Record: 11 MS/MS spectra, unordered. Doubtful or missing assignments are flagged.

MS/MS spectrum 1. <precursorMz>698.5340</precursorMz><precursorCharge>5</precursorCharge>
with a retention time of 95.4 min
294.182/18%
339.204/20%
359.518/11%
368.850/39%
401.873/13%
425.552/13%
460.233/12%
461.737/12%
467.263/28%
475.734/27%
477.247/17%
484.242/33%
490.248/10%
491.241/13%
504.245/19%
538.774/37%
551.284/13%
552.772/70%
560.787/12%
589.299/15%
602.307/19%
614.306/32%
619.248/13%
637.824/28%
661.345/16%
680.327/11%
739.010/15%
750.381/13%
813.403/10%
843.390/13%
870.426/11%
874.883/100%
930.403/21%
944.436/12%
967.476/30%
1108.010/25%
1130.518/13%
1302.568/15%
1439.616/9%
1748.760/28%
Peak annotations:
- 294.182: y2+
- 551.284: y4+
- 680.327: y5+
- 843.390: y6+
- 944.436: y7+
- 1130.518: y8+
- 1302.568: y10+
- 1439.616: y11+
- 1748.760: y14+
- 874.883: y14++
- 1108.010: y18++
- 739.010: y18+++
- 477.247: b6+
- 614.306: b7+
- 967.476: b12+
- 484.242: b12++
- 552.772: b13++
- 368.850: b13+++
- 602.307: b14++
- 401.873: b14+++
- 637.824: b15++
- 425.552: b15+++
- 750.381: b17++
- 930.403: y15-NH3++
- 339.204: int. PQL
- 460.233: int. PGPAH
- 467.263: int. PQLQ
- 491.241: int. PGGAAH
- 619.248: int. PPDHGD
Shortlist: {"PGPGPAHPGGAAHVAPQLQPPDHGDWTYEEQFK": "high, 99%"}
Matched intensity: 79%
From protein: AT-rich interactive domain-containing protein 3A (ARID3A, Q99856)
Species: Homo sapiens
Residues whose order the peaks leave open: P1-A6, P8-A12, P16-Q17, L18-Q19, P20-D22, G24-D25, E30-Q31, F32-K33

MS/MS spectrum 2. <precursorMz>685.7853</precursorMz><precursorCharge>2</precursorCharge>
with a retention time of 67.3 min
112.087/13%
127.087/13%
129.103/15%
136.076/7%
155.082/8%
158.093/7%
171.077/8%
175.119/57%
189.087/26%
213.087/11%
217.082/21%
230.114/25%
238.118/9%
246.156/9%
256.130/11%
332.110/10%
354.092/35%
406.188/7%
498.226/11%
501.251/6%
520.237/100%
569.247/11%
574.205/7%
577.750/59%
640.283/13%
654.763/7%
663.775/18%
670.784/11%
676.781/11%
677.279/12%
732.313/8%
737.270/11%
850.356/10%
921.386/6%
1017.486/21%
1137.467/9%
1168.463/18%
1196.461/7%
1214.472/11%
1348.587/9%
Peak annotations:
- 175.119: y1+
- 246.156: y2+
- 406.188: y3+
- 569.247: y4+
- 732.313: y5+
- 1017.486: y8+
- 577.750: y9++
- 217.082: b2+
- 354.092: b3+
- 1196.461: b10+
- 158.093: y1-NH3+
- 1137.467: y9-NH3+
- 189.087: a2+
- 1168.463: a10+
- 676.781: prec-H2O++
- 677.279: prec-NH3++
- 112.087: imm(R-NH3)
- 136.076: imm(Y)
Shortlist: {"SEDTALYYC[+57.0215]AR + a sodium ion in place of a proton (+21.982 Da) (site open)": "low, 45%", "SEDTAIYYC[+57.0215]AR + a sodium ion in place of a proton (+21.982 Da) (site open)": "low, 45%"}
The I/L forms fit the peaks equally well.

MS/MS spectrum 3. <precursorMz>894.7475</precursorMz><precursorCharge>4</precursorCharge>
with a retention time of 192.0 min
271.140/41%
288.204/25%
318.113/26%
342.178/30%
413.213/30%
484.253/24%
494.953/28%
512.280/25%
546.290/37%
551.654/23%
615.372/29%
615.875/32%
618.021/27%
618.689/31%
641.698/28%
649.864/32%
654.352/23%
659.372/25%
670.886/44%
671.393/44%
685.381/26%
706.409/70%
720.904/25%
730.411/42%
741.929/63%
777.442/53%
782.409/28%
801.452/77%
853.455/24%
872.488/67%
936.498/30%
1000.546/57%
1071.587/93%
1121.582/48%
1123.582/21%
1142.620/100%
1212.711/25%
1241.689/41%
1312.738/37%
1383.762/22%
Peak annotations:
- 288.204: y2+
- 546.290: y4+
- 659.372: y5+
- 730.411: y6+
- 801.452: y7+
- 1000.546: y9+
- 1071.587: y10+
- 1142.620: y11+
- 1241.689: y12+
- 1312.738: y13+
- 1383.762: y14+
- 1212.711: b13+
- 670.886: b14++
- 706.409: b15++
- 741.929: b16++
- 777.442: b17++
- 271.140: int. AAQ
- 342.178: int. AAQA
- 671.393: b14++ isotope
Shortlist: {"LPVSLAGHPVVAAQAAAVQAAAAQAAVAAQAAALEQ[+0.9840]LR": "fairly high, 90%"}
Matched intensity: 60%
From protein: AT-rich interactive domain-containing protein 3A (ARID3A, Q99856)
Species: Homo sapiens
Residues whose order the peaks leave open: L1-A13, V18-Q24, Q30-A31, E35-Q36, L37-R38

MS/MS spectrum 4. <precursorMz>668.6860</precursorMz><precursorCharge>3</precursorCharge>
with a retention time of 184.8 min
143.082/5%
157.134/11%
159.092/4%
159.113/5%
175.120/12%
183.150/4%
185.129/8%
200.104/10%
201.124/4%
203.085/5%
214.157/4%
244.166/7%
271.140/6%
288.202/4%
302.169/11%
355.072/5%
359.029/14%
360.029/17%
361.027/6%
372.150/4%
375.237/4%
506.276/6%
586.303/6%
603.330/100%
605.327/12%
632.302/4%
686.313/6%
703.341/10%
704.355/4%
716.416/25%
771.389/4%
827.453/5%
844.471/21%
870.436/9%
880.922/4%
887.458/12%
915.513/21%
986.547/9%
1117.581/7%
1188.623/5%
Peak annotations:
- 175.120: y1+
- 288.202: y2+
- 375.237: y3+
- 506.276: y4+
- 603.330: y5+
- 302.169: y5++
- 716.416: y6+
- 844.471: y7+
- 915.513: y8+
- 986.547: y9+
- 1117.581: y10+
- 1188.623: y11+
- 185.129: b2+
- 703.341: b6+
- 887.458: b8+
- 586.303: y5-NH3+
- 827.453: y7-NH3+
- 686.313: b6-NH3+
- 870.436: b8-NH3+
- 157.134: a2+
- 143.082: int. AA
- 200.104: int. AQ
- 201.124: int. SI
- 203.085: int. AM
- 271.140: int. AAQ
- 372.150: int. QQ[+0.9840]N
Shortlist: {"ALQQ[+0.9840]NFLAMAAQLPMSIR": "low, 45%", "ALQ[+0.9840]QNFLAMAAQLPMSIR": "very low, 35%", "ALQQN[+0.9840]FLAMAAQLPMSIR": "very low, 15%"}
The site of the modification is ambiguous.
From protein: AT-rich interactive domain-containing protein 3A (ARID3A, Q99856)
Species: Homo sapiens

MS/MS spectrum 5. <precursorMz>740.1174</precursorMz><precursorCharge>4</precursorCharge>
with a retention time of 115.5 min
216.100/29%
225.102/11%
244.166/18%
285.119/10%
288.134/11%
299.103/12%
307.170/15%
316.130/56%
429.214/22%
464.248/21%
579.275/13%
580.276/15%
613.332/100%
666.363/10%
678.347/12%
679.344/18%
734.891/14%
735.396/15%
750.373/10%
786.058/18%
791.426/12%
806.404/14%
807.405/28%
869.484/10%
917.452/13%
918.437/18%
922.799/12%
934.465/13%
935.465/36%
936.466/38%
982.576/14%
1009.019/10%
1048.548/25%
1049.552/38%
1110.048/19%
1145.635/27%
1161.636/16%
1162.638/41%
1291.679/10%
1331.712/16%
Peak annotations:
- 244.166: y2+
- 613.332: y6+
- 307.170: y6++
- 869.484: y8+
- 982.576: y9+
- 1145.635: y10+
- 1331.712: y11+
- 666.363: y11++
- 734.891: y12++
- 791.426: y13++
- 1009.019: y17++
- 1110.048: y19++
- 786.058: y20+++
- 285.119: b3-H2O+
- 735.396: y12++ isotope
Shortlist: {"SSQSLVHSN[+0.9840]GNTYLHWYLQKPGQSPK": "fairly high, 85%"}
Matched intensity: 37%
Residues whose order the peaks leave open: S1-V6, S8-N9, G10-Y13, Q19-K20, P21-S24, P25-K26

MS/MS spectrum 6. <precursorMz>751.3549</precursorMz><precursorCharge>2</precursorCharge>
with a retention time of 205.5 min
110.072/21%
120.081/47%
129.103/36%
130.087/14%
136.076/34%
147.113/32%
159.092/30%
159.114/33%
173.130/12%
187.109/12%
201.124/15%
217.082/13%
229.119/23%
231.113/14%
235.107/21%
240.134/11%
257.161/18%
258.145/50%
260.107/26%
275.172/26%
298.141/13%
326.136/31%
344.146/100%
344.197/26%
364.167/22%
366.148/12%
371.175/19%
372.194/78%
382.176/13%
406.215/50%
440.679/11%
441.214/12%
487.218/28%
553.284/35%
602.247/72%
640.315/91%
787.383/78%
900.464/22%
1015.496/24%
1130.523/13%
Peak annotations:
- 147.113: y1+
- 275.172: y2+
- 406.215: y3+
- 553.284: y4+
- 640.315: y5+
- 787.383: y6+
- 900.464: y7+
- 1015.496: y8+
- 1130.523: y9+
- 372.194: b3+
- 487.218: b4+
- 602.247: b5+
- 129.103: y1-H2O+
- 130.087: y1-NH3+
- 257.161: y2-H2O+
- 258.145: y2-NH3+
- 231.113: a2+
- 344.197: a3+
- 201.124: int. LD-CO
- 229.119: int. LD
- 235.107: int. FS
- 260.107: int. MQ
- 344.146: int. LDD
- 364.167: int. FSF-H2O
- 366.148: int. SFM
- 382.176: int. FSF
- 120.081: imm(F)
Shortlist: {"[-18.0106]-EFLDDLFSFMQK": "medium, 75%"}

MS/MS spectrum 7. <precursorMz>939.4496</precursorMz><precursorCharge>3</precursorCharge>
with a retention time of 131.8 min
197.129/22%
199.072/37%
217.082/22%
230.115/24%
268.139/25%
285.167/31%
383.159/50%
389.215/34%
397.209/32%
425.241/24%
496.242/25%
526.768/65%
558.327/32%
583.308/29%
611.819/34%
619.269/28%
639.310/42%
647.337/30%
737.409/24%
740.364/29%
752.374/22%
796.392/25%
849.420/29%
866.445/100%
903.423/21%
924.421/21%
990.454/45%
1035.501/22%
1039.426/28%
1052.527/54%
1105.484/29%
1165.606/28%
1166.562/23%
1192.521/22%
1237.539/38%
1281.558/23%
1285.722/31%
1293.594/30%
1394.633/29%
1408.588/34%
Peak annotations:
- 389.215: y3+
- 285.167: b2+
- 737.409: b7+
- 866.445: b8+
- 1052.527: b9+
- 526.768: b9++
- 1165.606: b10+
- 583.308: b10++
- 611.819: b11++
- 1192.521: y11-NH3+
- 268.139: b2-NH3+
- 849.420: b8-NH3+
- 1035.501: b9-NH3+
Shortlist: {"QRPGQGLEWIGM[+15.9949]THPNSGSTNYNQK": "medium, 80%", "QRPGQGLEWIGEINPSNDGTNYNEK": "very low, 10%"}
The evidence is split between these peptides.

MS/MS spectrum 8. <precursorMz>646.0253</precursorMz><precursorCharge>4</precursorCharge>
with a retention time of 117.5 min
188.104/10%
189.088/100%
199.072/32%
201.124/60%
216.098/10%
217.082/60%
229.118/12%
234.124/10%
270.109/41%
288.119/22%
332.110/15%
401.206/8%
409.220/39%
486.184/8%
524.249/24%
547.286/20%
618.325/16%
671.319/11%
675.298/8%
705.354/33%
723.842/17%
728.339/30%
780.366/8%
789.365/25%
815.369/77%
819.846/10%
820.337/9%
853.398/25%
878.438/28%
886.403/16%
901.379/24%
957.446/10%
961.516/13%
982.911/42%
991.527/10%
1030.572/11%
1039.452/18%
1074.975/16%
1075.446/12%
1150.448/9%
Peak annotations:
- 819.846: y13++
- 901.379: y14++
- 982.911: y15++
- 1039.452: y16++
- 1074.975: y17++
- 217.082: b2+
- 332.110: b3+
- 199.072: b2-H2O+
- 486.184: b5-H2O+
- 189.088: a2+
- 270.109: int. DTA-H2O
- 288.119: int. DTA
- 401.206: int. DTAL
Shortlist: {"SEDTALYYC[+57.0215]ARSPYYAMNYWG": "fairly high, 90%"}
Matched intensity: 42%
Residues whose order the peaks leave open: S1-E2, C9-G21

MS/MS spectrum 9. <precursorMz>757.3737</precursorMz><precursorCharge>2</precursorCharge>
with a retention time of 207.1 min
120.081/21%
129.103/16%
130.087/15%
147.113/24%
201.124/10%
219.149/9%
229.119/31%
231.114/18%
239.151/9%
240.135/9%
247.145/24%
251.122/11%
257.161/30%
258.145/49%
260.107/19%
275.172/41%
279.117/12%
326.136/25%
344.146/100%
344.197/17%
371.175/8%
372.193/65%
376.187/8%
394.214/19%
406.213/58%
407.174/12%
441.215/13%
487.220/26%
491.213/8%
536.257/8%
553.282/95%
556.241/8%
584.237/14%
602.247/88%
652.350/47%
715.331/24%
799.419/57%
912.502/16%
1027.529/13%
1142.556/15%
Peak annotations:
- 147.113: y1+
- 275.172: y2+
- 406.213: y3+
- 553.282: y4+
- 652.350: y5+
- 799.419: y6+
- 912.502: y7+
- 1027.529: y8+
- 1142.556: y9+
- 372.193: b3+
- 487.220: b4+
- 602.247: b5+
- 715.331: b6+
- 129.103: y1-H2O+
- 130.087: y1-NH3+
- 257.161: y2-H2O+
- 258.145: y2-NH3+
- 536.257: y4-NH3+
- 584.237: b5-H2O+
- 231.114: a2+
- 344.197: a3+
- 201.124: int. LD-CO
- 219.149: int. FV-CO
- 229.119: int. LD
- 247.145: int. FV
- 251.122: int. FM-CO
- 260.107: int. MQ
- 279.117: int. FM
- 344.146: int. LDD
- 376.187: int. FLD
- 394.214: int. FVF
- 407.174: int. FMQ
- 491.213: int. FLDD
- 120.081: imm(F)
Shortlist: {"[-18.0106]-EFLDDLFVFMQK": "medium, 75%"}

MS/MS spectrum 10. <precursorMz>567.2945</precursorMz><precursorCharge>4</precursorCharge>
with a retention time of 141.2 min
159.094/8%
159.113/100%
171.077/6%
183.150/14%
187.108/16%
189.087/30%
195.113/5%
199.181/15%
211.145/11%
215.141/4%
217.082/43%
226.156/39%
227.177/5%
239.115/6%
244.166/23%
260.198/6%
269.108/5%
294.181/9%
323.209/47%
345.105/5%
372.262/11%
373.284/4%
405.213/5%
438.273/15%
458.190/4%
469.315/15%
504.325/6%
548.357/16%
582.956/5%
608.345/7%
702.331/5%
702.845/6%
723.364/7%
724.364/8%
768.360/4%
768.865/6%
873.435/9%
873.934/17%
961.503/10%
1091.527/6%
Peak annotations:
- 260.198: y2+
- 373.284: y3+
- 504.325: y4+
- 961.503: y8+
- 227.177: b2+
- 1091.527: b10+
- 702.331: b13-NH3++
- 199.181: a2+
Shortlist: {"IITHPNFNGN[-17.0265]TLDNDIMLIK": "very low, 10%", "IITHPN[-17.0265]FNGNTLDNDIMLIK": "very low, 10%", "IITHPNFN[-17.0265]GNTLDNDIMLIK": "very low, 10%"}
The site of the modification is ambiguous.

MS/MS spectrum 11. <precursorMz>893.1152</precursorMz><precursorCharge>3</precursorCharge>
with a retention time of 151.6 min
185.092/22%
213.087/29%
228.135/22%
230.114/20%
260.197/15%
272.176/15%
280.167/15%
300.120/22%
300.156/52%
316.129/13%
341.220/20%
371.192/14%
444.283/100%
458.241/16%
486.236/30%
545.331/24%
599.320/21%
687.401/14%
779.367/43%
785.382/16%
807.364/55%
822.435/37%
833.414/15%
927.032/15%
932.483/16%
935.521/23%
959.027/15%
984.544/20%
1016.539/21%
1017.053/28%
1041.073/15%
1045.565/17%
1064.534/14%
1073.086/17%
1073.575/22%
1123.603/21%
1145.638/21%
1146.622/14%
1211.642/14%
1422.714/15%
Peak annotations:
- 687.401: y6+
- 833.414: y15++
- 300.156: b3+
- 486.236: b4+
- 599.320: b5+
- 785.382: b7+
- 458.241: a4+
Shortlist: {"GLEWIGEINPDSSTINYTPSLKDK": "medium, 80%", "GLEWIGEIDPNSSTINYTPSLKDK": "very low, 5%"}
The evidence is split between these peptides.

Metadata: Proteins were digested with trypsin. MS2 spectra: HCD, acquired on Q Exactive HF.